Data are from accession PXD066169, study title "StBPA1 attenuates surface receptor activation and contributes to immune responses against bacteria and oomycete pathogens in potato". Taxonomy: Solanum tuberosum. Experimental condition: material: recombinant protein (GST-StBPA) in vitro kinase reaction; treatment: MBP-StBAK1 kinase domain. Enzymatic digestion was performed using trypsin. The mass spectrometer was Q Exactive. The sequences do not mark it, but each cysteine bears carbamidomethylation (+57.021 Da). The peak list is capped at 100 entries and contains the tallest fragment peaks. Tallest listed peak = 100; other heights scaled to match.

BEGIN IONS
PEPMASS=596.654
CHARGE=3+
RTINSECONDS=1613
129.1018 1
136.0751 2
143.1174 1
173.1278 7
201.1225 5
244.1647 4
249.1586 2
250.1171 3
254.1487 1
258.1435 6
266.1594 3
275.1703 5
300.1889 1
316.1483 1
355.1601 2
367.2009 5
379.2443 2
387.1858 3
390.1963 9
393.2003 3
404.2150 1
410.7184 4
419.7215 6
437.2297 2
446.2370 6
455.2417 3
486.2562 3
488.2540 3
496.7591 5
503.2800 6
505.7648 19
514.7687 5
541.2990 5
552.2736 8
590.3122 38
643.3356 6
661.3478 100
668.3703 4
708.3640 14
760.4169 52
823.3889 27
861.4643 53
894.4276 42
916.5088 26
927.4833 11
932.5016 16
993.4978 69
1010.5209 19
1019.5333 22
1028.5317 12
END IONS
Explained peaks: 275.1703: y2+ +QK, 390.1963: y3+ +D, 503.2800: y4+ +L, 590.3122: y5+ +S, 661.3478: y6+ +A, 760.4169: y7+ +V, 861.4643: y8+ +T, 932.5016: y9+ +A, 1019.5333: y10+ +S, 266.1594: b2+ +HK, 379.2443: b3+ +I, 668.3703: b6+ +TST, 927.4833: b9+ +TSA, 1028.5317: b10+ +T, 514.7687: b10++, 643.3356: b13++ +VAS, 129.1018: y1-H2O+, 258.1435: y2-NH3+, 486.2562: y4-NH3+, 419.7215: b8-H2O++, 455.2417: b9-H2O++, 1010.5209: b10-H2O+, 505.7648: b10-H2O++, 173.1278: internal TV-CO, 201.1225: internal TV, 316.1483: internal SLD, 387.1858: internal ASLD
Candidates, best first:
1) HKITSTTSATVASLDQK (0.99)
PTMs: none | Theoretical neutral mass: 1786.9425 Da | Matched intensity: 64% | Backbone bonds with an ion: 12 of 16 | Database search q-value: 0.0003 | Observed mass: 1786.940 Da | Stretches of unproven order: H1-K2, T4-T6, Q16-K17